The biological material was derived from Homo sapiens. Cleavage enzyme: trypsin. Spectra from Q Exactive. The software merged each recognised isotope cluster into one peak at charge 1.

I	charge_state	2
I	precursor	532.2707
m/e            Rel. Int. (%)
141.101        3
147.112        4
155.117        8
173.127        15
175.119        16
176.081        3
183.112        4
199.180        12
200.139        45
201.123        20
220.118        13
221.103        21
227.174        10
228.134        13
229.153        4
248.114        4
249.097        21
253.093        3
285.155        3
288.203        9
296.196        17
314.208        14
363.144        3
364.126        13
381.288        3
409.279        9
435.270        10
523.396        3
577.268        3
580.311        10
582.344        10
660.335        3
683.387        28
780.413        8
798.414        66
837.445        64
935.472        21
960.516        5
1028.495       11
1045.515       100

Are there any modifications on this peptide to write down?
None.

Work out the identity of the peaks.
798.414 (y6), 683.387 (y5), 249.097 (b2-17), 935.472 (y7), 175.119 (y1), 364.126 (b3-17), 435.270 (y3), 582.344 (y4), 288.203 (y2), 248.114 (b2-18), 363.144 (b3-18)

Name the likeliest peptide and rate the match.
QHDTFFLR
Estimated probability: 99%
Other possibilities: none close

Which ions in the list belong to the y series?
y1, y2, y3, y4, y5, y6 and y7.

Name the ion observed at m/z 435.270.
The signal at m/z 435.270 is annotated y3: the last 3 residues (FLR), charge 1+.

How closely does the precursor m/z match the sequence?
The theoretical m/z is 532.2696, which gives an error of +2.0 ppm.